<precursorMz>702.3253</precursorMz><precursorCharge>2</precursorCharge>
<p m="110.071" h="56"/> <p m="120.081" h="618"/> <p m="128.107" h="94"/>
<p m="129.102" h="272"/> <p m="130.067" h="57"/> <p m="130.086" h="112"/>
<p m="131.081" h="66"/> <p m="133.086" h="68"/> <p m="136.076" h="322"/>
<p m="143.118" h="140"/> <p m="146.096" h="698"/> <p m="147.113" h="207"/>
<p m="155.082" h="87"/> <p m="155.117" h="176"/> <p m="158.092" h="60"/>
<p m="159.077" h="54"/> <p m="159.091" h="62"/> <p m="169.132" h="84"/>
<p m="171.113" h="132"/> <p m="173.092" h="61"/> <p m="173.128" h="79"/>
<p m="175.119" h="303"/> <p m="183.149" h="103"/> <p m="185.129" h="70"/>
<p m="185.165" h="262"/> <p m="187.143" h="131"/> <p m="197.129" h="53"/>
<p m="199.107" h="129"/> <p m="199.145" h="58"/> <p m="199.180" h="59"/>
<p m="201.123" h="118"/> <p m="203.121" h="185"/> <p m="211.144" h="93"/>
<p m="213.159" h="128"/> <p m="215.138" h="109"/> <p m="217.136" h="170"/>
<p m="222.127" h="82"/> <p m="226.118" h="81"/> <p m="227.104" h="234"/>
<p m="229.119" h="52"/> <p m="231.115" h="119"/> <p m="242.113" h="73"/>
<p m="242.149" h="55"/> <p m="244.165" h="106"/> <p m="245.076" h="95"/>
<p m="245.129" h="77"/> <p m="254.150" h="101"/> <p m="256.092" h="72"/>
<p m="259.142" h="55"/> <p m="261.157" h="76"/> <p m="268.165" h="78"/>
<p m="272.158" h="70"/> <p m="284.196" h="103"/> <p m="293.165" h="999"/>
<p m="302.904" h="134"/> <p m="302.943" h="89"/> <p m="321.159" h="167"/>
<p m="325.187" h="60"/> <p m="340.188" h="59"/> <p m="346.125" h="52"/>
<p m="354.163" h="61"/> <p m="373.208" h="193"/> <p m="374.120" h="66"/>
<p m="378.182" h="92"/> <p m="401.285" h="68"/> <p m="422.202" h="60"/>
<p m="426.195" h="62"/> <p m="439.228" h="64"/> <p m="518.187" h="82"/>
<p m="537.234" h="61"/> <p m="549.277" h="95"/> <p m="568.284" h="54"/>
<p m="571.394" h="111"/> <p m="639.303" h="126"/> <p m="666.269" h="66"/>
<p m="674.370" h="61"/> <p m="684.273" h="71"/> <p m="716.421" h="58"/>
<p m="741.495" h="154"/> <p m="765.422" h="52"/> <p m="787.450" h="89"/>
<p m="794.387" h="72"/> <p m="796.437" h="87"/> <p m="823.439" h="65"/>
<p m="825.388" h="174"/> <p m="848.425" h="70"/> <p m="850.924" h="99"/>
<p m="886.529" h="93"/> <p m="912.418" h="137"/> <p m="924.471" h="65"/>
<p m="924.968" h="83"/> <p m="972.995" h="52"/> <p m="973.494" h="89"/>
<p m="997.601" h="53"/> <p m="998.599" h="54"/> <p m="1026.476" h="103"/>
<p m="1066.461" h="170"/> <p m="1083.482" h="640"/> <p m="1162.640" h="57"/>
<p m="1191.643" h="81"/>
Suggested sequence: (+26)-FFGNSWAETYR
Match probability: 0.75
Runners-up: other (0.25)
Neutral mass: 1402.636 Da
Ion assignments: F immonium 120.081; Y immonium 136.076; a1 146.096; y1-NH3 158.092; W immonium 159.091; y1 175.119; a2 293.165; b2 321.159; b3 378.182; y3-NH3 422.202; y3 439.228; y5 639.303; y6 825.388; y7 912.418; y8 1026.476; b9 1066.461; y9 1083.482

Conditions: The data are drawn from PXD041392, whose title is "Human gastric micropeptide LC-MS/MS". This one is from Homo sapiens. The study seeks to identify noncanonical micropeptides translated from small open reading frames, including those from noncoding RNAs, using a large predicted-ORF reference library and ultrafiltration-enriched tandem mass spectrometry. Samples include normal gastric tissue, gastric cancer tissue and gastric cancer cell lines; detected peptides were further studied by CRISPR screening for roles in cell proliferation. Conditions of this sample: extract: 3-10 kDa ultrafiltration fraction. The proteins underwent trypsin digestion. The measurements used Orbitrap Fusion Lumos as the mass spectrometer and HCD for fragmentation.